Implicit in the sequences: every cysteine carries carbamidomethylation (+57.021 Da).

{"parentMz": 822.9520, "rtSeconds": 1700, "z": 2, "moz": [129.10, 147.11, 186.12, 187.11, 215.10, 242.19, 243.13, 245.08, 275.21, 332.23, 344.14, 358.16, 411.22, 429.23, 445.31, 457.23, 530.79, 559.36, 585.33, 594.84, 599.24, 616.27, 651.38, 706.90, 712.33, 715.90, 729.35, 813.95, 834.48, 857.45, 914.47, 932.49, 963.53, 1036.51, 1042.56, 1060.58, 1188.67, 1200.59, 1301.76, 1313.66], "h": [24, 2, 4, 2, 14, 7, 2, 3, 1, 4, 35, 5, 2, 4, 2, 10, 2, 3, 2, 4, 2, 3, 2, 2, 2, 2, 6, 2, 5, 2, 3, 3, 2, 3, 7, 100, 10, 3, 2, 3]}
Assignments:
147.11,y(1) +K
275.21,y(2) +K
332.23,y(3) +G
445.31,y(4) +I
559.36,y(5) +N
834.48,y(7) +FQ
1060.58,y(9) +PE
530.79,y(9)^2
1188.67,y(10) +K
594.84,y(10)^2
1301.76,y(11) +L
651.38,y(11)^2
715.90,y(12)^2 +E
215.10,b(2) +VD
344.14,b(3) +E
457.23,b(4) +L
585.33,b(5) +K
1200.59,b(10)
1313.66,b(11) +I
129.10,y(1)-H2O
1042.56,y(9)-H2O
706.90,y(12)-H2O^2
187.11,a(2)
429.23,a(4)
813.95,p-H2O^2
186.12,internal GK
242.19,internal LK
243.13,internal EL
245.08,internal DE
358.16,internal DEL
616.27,internal PEFQN
729.35,internal PEFQNI
ID: VDELKPEFQNIGKK
Est. probability: 99%
Mods: none
Chemical formula: C74H121N19O23
Intensity explained: 94%
Bond coverage: 10 of 13
Source protein: Guanine nucleotide-binding protein subunit beta-like protein (SMACR_07639, A0A8S9A073)
Species: Sordaria macrospora
Observed mass: 1643.889 Da
Residues the ladder does not order: V1-D2, P6-E7, F8-Q9

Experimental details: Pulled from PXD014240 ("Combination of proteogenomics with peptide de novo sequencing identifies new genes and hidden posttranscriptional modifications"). Source organism: Sordaria macrospora. Mycelium ground in liquid nitrogen, buffer extraction, ethanol precipitation, trypsin or GluC digestion; fractionated peptides on Ultimate 3000 nanoLC with Q Exactive HF, or unfractionated on Orbitrap Fusion Lumos for label-free quantification and PRM; PEAKS searches. Recorded for this sample: strain: R19027 (wild type); genotype: wild type; genome: PRJNA391581; material: mycelium; time: 7 days; medium: BMM liquid medium; method: trypsin digestion, pH 8. The digesting enzyme was trypsin.